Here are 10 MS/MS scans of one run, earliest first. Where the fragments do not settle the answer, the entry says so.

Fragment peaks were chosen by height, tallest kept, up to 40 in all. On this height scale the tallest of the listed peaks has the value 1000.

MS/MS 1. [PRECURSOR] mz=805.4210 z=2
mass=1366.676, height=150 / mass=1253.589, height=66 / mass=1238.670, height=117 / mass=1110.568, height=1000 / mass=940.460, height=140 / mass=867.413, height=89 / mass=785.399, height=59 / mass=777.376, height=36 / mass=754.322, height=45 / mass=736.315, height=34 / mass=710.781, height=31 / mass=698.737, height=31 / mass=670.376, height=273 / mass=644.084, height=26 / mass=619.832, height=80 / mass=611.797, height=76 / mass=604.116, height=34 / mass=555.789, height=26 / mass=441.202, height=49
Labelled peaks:
* 555.789 = y10^2
* 619.832 = y11^2
* 670.376 = y6
* 785.399 = y7
* 940.460 = b8
* 1110.568 = y10
* 1238.670 = y11
* 1253.589 = b11
* 1366.676 = b12
Top candidate: [+27.9949]-TIEKPVEDPSELPK 0.35

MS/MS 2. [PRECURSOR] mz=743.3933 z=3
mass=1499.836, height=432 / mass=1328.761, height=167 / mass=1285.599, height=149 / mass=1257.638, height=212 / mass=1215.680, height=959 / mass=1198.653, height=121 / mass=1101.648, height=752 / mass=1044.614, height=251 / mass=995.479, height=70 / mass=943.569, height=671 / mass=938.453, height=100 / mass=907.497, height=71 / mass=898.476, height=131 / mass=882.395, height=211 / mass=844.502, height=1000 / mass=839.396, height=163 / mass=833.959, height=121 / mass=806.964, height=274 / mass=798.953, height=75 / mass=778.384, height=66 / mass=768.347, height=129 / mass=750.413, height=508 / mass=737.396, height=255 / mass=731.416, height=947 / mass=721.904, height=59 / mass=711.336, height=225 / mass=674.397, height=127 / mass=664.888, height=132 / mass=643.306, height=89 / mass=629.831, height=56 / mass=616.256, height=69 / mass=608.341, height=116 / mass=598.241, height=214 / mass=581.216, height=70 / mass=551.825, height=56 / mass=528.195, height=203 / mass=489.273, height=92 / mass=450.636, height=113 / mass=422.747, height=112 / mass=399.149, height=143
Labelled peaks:
* 399.149 = b4-17
* 422.747 = y7^2
* 489.273 = y4
* 528.195 = b5-17
* 598.241 = b6-18
* 608.341 = y11^2
* 616.256 = b6
* 664.888 = y12^2
* 674.397 = y5
* 711.336 = b7-18
* 721.904 = y13^2
* 731.416 = y6
* 737.396 = p-18^3
* 750.413 = y14^2
* 768.347 = b8-18
* 806.964 = y15^2
* 833.959 = y16-17^2
* 844.502 = y7
* 882.395 = b9-18
* 898.476 = y17-17^2
* 943.569 = y8
* 995.479 = b10-18
* 1044.614 = y9
* 1101.648 = y10
* 1198.653 = y11-17
* 1215.680 = y11
* 1285.599 = b13
* 1328.761 = y12
* 1499.836 = y14
Top candidate: QSAEEAIGNLNGTVIGK[+57.0215]NTVR 0.90

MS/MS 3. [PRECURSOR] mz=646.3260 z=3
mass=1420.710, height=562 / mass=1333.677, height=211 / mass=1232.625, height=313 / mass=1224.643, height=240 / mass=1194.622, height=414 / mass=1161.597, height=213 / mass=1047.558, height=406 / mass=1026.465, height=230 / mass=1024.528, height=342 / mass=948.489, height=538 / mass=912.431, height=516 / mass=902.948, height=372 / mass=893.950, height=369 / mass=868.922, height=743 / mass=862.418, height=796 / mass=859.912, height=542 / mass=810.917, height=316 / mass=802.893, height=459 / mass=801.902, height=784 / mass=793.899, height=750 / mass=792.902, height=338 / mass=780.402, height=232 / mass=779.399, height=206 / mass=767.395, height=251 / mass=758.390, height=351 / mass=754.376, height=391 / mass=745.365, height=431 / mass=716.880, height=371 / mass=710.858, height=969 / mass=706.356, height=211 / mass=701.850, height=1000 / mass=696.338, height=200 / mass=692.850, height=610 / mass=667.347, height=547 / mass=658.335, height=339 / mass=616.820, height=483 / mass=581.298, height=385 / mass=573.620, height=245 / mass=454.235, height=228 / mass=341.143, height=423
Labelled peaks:
* 341.143 = internal-PDQ
* 716.880 = b13^2
* 754.376 = y14-17^2
* 758.390 = b14-18^2
* 767.395 = b14^2
* 801.902 = b15-18^2
* 810.917 = b15^2
* 859.912 = y16-18^2
* 868.922 = y16^2
* 893.950 = b17-18^2
* 902.948 = b17^2
* 912.431 = y17^2
* 1026.465 = y10
* 1224.643 = b11
Top candidate: ISPDQIKELAEHATSPSN 0.90

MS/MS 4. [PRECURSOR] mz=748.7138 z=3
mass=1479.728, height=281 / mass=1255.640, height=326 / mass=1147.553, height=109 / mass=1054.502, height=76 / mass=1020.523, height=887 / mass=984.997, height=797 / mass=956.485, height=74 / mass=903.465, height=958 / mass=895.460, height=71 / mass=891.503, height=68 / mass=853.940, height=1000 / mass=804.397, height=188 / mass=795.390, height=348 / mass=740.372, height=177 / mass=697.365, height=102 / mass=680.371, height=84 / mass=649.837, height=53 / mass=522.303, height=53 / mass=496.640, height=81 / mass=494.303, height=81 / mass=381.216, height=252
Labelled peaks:
* 381.216 = y3
* 494.303 = y4
* 680.371 = y5
* 740.372 = y12^2
* 795.390 = y13-18^2
* 804.397 = y13^2
* 853.940 = y14^2
* 903.465 = y15^2
* 956.485 = y7
* 984.997 = y16^2
* 1020.523 = y17^2
* 1255.640 = y10
* 1479.728 = y12
Top candidate: GFAYVVQSHGNKFEWISFK 0.99

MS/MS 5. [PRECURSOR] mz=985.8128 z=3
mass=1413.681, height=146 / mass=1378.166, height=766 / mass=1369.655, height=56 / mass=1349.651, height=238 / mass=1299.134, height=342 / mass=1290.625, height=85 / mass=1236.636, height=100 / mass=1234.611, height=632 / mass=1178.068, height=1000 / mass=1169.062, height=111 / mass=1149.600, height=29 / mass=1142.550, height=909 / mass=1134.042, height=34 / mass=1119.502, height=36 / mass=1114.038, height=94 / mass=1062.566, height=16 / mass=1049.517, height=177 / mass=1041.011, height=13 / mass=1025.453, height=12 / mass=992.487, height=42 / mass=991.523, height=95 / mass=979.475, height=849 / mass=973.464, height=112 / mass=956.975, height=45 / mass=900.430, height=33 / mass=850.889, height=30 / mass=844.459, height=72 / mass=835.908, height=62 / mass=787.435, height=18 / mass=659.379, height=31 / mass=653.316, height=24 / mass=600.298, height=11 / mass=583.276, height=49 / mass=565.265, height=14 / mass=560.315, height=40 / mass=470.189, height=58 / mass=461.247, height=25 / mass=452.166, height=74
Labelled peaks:
* 461.247 = y4
* 470.189 = b5-17
* 560.315 = y5
* 583.276 = b6-17
* 600.298 = b6
* 653.316 = b7-18
* 659.379 = y6
* 787.435 = y7
* 835.908 = y15^2
* 844.459 = y8
* 850.889 = b16-18^2
* 900.430 = y16^2
* 956.975 = y17^2
* 979.475 = p-18^3
* 991.523 = y9
* 992.487 = y18^2
* 1025.453 = b11-17
* 1041.011 = y19-17^2
* 1049.517 = y19^2
* 1062.566 = y10
* 1114.038 = y20^2
* 1134.042 = y21-17^2
* 1142.550 = y21^2
* 1149.600 = y11
* 1169.062 = y22-18^2
* 1178.068 = y22^2
* 1234.611 = y23^2
* 1236.636 = y12
* 1290.625 = y24-17^2
* 1299.134 = y24^2
* 1349.651 = y25^2
* 1369.655 = y26-17^2
* 1378.166 = y26^2
* 1413.681 = y27^2
Top candidate: QAGTELAGENALERYDSSAFGQVVATNR isolated at M+1 0.98

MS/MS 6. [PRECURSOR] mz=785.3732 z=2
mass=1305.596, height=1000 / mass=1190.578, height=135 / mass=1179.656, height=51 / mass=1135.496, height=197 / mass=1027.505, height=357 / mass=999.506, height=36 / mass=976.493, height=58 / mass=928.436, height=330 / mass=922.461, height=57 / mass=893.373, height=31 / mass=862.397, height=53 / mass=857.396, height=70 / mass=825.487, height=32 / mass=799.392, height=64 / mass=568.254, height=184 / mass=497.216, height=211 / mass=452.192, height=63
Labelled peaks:
* 799.392 = b7
* 928.436 = b8
* 999.506 = a9
* 1027.505 = b9
* 1190.578 = b10
* 1305.596 = b11
Top candidate: AVLERDDEVYDVF 0.85

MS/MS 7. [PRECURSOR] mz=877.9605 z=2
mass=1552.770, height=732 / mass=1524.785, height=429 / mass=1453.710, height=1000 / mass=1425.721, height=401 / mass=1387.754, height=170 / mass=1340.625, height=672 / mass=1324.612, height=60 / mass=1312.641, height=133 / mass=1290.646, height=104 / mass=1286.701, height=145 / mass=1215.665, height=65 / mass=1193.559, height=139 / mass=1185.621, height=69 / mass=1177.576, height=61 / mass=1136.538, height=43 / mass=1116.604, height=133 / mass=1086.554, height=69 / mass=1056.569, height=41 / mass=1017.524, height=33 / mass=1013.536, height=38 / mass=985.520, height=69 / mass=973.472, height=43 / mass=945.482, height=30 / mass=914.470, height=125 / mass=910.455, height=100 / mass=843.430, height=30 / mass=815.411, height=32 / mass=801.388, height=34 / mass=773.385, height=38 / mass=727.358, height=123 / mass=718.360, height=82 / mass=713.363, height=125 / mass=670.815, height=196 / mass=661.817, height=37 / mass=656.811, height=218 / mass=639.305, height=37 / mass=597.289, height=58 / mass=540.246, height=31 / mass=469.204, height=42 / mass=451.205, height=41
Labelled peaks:
* 451.205 = b4-18
* 469.204 = b4
* 540.246 = b5
* 597.289 = b11^2
* 639.305 = b6
* 661.817 = b12-18^2
* 670.815 = b12^2
* 718.360 = b13-18^2
* 727.358 = b13^2
* 910.455 = b8
* 1116.604 = y10
* 1136.538 = b10
* 1193.559 = b11
* 1215.665 = y11
* 1286.701 = y12
* 1340.625 = b12
* 1387.754 = y13
* 1425.721 = a13
* 1453.710 = b13
* 1524.785 = a14
* 1552.770 = b14
Top candidate: YGFTAVDRPEGFLVLA 0.99

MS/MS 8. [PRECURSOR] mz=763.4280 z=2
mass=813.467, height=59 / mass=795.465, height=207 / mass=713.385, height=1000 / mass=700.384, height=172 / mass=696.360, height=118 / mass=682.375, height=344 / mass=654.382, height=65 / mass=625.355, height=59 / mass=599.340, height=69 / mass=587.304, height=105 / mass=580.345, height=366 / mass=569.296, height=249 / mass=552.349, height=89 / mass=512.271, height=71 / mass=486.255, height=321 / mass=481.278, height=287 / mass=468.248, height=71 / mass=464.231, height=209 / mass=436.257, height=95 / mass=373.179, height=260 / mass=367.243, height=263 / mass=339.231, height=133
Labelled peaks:
* 373.179 = b4
* 468.248 = b5-18
* 481.278 = internal-PGLVN
* 486.255 = b5
* 580.345 = internal-PGLVNV
* 599.340 = b6
* 682.375 = b7-18
* 696.360 = y7-17
* 700.384 = b7
* 713.385 = y7
* 795.465 = b8-18
* 813.467 = b8
Top candidate: GISDIITIPGLVNVD 0.90

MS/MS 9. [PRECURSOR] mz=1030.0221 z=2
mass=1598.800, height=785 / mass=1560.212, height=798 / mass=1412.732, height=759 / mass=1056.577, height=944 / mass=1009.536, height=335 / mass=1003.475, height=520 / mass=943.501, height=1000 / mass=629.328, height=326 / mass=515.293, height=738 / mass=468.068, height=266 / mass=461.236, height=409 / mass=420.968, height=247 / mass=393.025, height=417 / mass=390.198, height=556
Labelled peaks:
* 390.198 = b3
* 461.236 = b4
* 515.293 = y5
* 629.328 = y6
* 943.501 = y9
* 1003.475 = b9
* 1056.577 = y10
* 1412.732 = y13
* 1598.800 = y15
Top candidate: [+27.9949]-TFLAGEENLLSNLNPAATR 0.40

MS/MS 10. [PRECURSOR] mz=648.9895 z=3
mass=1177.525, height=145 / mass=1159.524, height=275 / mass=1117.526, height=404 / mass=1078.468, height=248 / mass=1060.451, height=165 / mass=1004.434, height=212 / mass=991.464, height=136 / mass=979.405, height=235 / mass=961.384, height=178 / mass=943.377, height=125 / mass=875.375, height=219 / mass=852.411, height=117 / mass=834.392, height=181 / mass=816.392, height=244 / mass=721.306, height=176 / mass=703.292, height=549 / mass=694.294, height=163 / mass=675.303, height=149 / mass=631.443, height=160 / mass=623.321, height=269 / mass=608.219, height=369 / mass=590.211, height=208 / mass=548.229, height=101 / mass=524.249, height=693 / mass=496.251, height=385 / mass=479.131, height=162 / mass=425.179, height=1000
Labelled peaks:
* 425.179 = b3
* 524.249 = b4
* 623.321 = b5
* 875.375 = b7
* 1004.434 = b8
* 1117.526 = b9
Top candidate: FYNVVVEELPSNVADLL with an aluminium ion in place of three protons (+23.958 Da) (unlocalised) 0.40

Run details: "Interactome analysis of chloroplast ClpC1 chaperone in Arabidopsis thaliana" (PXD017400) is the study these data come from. The material is from Arabidopsis thaliana. In vivo substrate trapping of the chloroplast chaperone CLPC1 in Arabidopsis thaliana. Rosette leaf extracts from plants expressing STREPII-tagged CLPC1 wild type or a Walker B trap mutant were affinity purified and analysed by gel-slice LC-MS/MS to find enriched interactors. Experimental condition: material: rosette leaf, StrepTactin affinity eluate. The digest was prepared with trypsin. Instrument used: Q Exactive.